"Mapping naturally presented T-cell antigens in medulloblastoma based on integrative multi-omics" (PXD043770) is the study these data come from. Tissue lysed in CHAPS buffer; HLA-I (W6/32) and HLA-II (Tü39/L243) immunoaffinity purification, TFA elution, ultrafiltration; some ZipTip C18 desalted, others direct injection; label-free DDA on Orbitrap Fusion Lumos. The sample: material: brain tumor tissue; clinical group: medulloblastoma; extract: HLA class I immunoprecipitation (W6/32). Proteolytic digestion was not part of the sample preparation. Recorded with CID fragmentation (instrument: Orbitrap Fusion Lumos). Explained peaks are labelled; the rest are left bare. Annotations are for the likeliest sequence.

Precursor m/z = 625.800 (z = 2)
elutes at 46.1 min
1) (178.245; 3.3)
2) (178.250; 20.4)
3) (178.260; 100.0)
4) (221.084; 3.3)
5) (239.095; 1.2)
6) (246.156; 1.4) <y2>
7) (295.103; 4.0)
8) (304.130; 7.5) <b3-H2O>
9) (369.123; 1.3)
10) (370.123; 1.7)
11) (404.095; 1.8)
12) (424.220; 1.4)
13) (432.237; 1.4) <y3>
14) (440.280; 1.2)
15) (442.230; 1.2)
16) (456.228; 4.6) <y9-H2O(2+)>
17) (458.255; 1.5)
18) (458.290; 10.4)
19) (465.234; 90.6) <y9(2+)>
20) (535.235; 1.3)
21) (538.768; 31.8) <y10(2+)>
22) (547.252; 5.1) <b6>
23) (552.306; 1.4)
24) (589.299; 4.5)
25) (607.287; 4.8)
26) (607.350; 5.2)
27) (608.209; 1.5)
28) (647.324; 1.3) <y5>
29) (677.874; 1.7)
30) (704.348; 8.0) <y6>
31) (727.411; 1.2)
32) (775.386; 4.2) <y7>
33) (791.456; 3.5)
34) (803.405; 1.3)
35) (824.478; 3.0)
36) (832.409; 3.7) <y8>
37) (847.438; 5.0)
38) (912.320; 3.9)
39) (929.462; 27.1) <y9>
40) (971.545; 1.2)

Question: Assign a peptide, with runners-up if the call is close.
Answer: {"SSFPGAGNTWAR": "very strong, 99%"}